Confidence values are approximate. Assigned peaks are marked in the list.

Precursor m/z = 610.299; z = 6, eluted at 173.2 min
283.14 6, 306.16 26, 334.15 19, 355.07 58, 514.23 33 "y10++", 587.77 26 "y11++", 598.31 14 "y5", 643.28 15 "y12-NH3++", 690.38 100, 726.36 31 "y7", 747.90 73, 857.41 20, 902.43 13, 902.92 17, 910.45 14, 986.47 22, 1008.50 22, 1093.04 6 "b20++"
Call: VLAAM[Oxidation]FADDRHFAHHPALPAVAQFGDEGAANHTR [low]
Measured neutral mass: 3655.750 Da

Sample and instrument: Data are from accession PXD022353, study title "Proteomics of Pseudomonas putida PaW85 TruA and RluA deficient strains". Sample origin: Pseudomonas putida KT2440. Sample conditions: strain: PaW85 (KT2440 isogenic); material: whole cells; genotype: rluA deletion; medium: M9 glucose + casamino acids; time: mid-log phase. Digested with trypsin. Source instrument: LTQ Orbitrap XL.